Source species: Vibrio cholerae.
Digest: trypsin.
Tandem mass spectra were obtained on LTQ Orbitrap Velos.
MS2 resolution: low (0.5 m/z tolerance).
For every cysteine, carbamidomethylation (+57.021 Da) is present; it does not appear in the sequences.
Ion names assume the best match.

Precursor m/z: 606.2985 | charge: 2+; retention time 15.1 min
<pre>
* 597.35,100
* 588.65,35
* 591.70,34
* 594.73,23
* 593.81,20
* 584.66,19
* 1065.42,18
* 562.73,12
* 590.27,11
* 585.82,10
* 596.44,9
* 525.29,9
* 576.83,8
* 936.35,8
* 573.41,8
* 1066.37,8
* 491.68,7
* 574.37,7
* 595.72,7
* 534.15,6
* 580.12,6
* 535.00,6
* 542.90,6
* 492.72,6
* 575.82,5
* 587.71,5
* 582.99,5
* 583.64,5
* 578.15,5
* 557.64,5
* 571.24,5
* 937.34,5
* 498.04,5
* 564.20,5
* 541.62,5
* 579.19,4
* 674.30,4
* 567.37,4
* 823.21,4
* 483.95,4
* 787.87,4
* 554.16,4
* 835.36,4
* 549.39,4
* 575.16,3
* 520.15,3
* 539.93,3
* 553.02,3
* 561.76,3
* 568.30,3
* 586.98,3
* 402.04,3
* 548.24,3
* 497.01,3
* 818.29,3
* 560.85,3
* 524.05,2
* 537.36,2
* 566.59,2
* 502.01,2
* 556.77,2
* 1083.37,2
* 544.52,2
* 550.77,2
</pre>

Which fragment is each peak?
520.15 b5-18
525.29 y8-18(2+)
562.73 y9(2+)
597.35 p-18(2+)
674.30 y5
823.21 b7
936.35 b8
937.34 b8 13C
1065.42 b9
1066.37 b9 13C

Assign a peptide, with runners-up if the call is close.
SGTYERELEK
Conf.: 99%